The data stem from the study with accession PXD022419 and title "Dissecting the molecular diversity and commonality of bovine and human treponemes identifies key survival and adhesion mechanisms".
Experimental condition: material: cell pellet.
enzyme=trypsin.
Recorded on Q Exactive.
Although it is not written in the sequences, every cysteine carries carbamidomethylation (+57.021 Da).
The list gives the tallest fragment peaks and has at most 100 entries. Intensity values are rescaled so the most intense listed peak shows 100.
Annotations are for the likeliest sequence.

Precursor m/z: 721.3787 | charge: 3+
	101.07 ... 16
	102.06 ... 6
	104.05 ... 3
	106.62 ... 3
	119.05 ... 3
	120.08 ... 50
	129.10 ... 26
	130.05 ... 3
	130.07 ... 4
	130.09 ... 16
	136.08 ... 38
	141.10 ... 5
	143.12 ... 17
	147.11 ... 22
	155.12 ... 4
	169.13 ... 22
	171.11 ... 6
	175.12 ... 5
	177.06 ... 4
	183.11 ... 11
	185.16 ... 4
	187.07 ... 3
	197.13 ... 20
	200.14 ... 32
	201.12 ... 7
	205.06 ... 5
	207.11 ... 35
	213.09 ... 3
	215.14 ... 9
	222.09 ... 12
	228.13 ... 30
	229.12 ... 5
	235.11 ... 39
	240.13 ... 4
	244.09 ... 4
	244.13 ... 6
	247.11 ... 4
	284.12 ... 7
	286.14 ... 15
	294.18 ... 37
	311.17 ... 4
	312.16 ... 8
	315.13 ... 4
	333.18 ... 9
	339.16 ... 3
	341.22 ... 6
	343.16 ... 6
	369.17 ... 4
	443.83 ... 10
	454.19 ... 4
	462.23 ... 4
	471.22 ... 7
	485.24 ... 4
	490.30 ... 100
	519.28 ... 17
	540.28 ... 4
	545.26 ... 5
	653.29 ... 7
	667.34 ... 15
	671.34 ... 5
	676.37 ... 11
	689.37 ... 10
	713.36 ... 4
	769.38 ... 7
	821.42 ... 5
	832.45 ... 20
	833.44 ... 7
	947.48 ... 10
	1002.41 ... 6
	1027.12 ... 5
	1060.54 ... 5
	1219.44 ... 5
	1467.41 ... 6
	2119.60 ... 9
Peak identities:
147.11	y1+ +K
294.18	y2+ +F
197.13	y3++ +V
490.30	y4+ +P
676.37	y6+ +AD
832.45	y8+ +GV
947.48	y9+ +D
235.11	b2+ +SF
462.23	b4+ +VQ
689.37	b7+ +GGI
129.10	y1-H2O+
130.09	y1-NH3+
671.34	b7-H2O+
207.11	a2+
143.12	int(GI-CO)
171.11	int(GI)
187.07	int(AD)
200.14	int(VQ-CO)
201.12	int(ID-CO)
213.09	int(DP)
228.13	int(VQ)
229.12	int(ID)
244.09	int(DQ)
284.12	int(ADP)
286.14	int(GID)
312.16	int(DPV)
315.13	int(DQA)
343.16	int(GGID)
101.07	Imm-Q
120.08	Imm-F
Peptide: SFVQGGIDQAVLDGVADPVFK
Certainty: 99%
Not ruled out: nothing close
Chemical formula: C98H152N24O31
Precursor error: +4.0 ppm
Matched intensity: 65%
Protein: Transketolase (HMPREF9195_01906, A0AA87TEG7)
Measured neutral mass: 2161.114 Da